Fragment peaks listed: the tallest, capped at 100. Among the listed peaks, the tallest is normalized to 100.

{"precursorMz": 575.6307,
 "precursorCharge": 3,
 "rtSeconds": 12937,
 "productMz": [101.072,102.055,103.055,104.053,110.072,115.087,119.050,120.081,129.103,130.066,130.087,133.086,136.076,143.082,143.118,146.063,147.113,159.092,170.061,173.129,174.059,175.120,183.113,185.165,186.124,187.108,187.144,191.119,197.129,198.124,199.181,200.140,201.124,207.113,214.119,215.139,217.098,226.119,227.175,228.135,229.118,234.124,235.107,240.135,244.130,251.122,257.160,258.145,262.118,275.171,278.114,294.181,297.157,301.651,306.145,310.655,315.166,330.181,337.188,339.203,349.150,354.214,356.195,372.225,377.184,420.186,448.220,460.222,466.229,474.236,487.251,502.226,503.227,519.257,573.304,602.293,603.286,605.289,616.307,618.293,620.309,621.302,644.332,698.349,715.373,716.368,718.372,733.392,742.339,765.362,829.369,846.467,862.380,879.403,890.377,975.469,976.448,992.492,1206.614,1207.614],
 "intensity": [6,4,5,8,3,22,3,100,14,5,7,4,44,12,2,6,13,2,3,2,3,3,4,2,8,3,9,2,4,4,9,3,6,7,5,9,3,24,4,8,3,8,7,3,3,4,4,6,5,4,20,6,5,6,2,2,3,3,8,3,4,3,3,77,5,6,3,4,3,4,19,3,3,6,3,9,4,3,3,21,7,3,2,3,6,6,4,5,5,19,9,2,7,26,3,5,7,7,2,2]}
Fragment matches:
y1 +K 147.113
y2 +Q 275.171
y3 +P 372.225
y4 +D 487.251
y4^2+ 244.130
y5 +M 618.293
y6 +F 765.362
y7 +N 879.403
y8 +L 992.492
y10 +TL 1206.614
b2 +AA 143.082
b3 +Y 306.145
b4 +N 420.186
b5 +V 519.257
b6 +T 620.309
b7 +L 733.392
b8 +L 846.467
y1-H2O 129.103
y1-NH3 130.087
y2-H2O 257.160
y2-NH3 258.145
y3-H2O 354.214
y7-NH3 862.380
y8-NH3 975.469
b5-NH3 502.226
b6-H2O 602.293
b6-NH3 603.286
b7-H2O 715.373
b7-NH3 716.368
a2 115.087
int VT-CO 173.129
int VT-H2O 183.113
int NV-CO 186.124
int TL-CO 187.144
int TL-H2O 197.129
int PQ-CO 198.124
int LL-CO 199.181
int LN-CO 200.140
int VT 201.124
int AY-CO 207.113
int NV 214.119
int TL 215.139
int PQ 226.119
int LL 227.175
int LN 228.135
int NF-CO 234.124
int AY 235.107
int NF 262.118
int YN 278.114
int NVT-H2O 297.157
int NVT 315.166
int AYN 349.150
int YNV 377.184
int AYNV 448.220
imm Q 101.072
imm M 104.053
imm F 120.081
imm Y 136.076
y10 isotope 1207.614
Sequence: AAYNVTLLNFMDPQK (0.99)
Modified residues: none; Monoisotopic mass: 1723.8603 Da; Matched intensity: 81%; Bonds covered: 13 of 14; Taxon: Homo sapiens

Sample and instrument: The sample was sourced from Homo sapiens. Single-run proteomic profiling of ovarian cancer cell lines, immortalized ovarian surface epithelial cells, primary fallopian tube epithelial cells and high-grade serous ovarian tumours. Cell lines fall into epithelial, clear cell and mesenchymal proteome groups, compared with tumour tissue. Protease: trypsin. Ions fragmented via HCD.